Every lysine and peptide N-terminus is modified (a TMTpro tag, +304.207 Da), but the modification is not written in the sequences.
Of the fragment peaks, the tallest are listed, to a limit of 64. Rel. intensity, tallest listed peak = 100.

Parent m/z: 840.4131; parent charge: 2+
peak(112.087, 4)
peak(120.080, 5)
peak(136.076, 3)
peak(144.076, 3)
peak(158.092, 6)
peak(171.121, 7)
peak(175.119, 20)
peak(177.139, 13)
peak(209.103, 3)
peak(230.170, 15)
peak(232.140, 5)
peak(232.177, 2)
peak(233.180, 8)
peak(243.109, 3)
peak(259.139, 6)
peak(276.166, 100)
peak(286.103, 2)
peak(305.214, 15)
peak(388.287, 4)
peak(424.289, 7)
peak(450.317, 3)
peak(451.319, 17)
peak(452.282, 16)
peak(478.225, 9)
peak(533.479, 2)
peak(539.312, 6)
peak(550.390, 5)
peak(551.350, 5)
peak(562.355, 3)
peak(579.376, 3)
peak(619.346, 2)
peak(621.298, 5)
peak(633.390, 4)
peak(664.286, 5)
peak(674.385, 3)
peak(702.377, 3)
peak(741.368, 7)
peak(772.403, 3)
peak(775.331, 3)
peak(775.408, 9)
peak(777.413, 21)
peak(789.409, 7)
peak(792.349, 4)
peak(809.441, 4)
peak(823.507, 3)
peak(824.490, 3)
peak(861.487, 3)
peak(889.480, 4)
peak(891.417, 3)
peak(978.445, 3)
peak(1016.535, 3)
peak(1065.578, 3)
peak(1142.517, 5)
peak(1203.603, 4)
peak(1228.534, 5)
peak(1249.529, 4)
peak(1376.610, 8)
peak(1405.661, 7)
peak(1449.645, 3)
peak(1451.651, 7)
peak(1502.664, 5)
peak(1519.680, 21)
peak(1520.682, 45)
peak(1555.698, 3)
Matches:
#1 FSYSVQGESDTR [confident, 99%]
Precursor mass error: -0.4 ppm; Share of listed intensity explained: 45%; Bond coverage: 9 of 11; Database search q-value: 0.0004; Protein: BRCA2 and CDKN1A-interacting protein (Bccip, Q9CWI3); Residues: 266-277; Species: Mus musculus; Neutral mass: 1678.812 Da
Assignments:
peak(112.087, 4) [imm R-NH3]
peak(120.080, 5) [imm F]
peak(136.076, 3) [imm Y]
peak(144.076, 3) [unknown]
peak(158.092, 6) [y1-NH3]
peak(171.121, 7) [unknown]
peak(175.119, 20) [y1]
peak(177.139, 13) [unknown]
peak(209.103, 3) [unknown]
peak(230.170, 15) [unknown]
peak(232.140, 5) [unknown]
peak(232.177, 2) [unknown]
peak(233.180, 8) [unknown]
peak(243.109, 3) [unknown]
peak(259.139, 6) [y2-NH3]
peak(276.166, 100) [y2]
peak(286.103, 2) [unknown]
peak(305.214, 15) [whole tag]
peak(388.287, 4) [unknown]
peak(424.289, 7) [a1]
peak(450.317, 3) [unknown]
peak(451.319, 17) [unknown]
peak(452.282, 16) [b1]
peak(478.225, 9) [y4]
peak(533.479, 2) [unknown]
peak(539.312, 6) [b2]
peak(550.390, 5) [unknown]
peak(551.350, 5) [unknown]
peak(562.355, 3) [unknown]
peak(579.376, 3) [unknown]
peak(619.346, 2) [unknown]
peak(621.298, 5) [unknown]
peak(633.390, 4) [unknown]
peak(664.286, 5) [y6]
peak(674.385, 3) [a3]
peak(702.377, 3) [b3]
peak(741.368, 7) [unknown]
peak(772.403, 3) [unknown]
peak(775.331, 3) [unknown]
peak(775.408, 9) [unknown]
peak(777.413, 21) [unknown]
peak(789.409, 7) [b4]
peak(792.349, 4) [y7]
peak(809.441, 4) [unknown]
peak(823.507, 3) [unknown]
peak(824.490, 3) [unknown]
peak(861.487, 3) [unknown]
peak(889.480, 4) [unknown]
peak(891.417, 3) [y8]
peak(978.445, 3) [y9]
peak(1016.535, 3) [b6]
peak(1065.578, 3) [unknown]
peak(1142.517, 5) [unknown]
peak(1203.603, 4) [unknown]
peak(1228.534, 5) [y11]
peak(1249.529, 4) [unknown]
peak(1376.610, 8) [unknown]
peak(1405.661, 7) [unknown]
peak(1449.645, 3) [unknown]
peak(1451.651, 7) [unknown]
peak(1502.664, 5) [unknown]
peak(1519.680, 21) [unknown]
peak(1520.682, 45) [unknown]
peak(1555.698, 3) [unknown]

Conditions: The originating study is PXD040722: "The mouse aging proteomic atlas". The origin of the sample is Mus musculus. The protease used was trypsin. Instrument for these spectra: Orbitrap Fusion Lumos.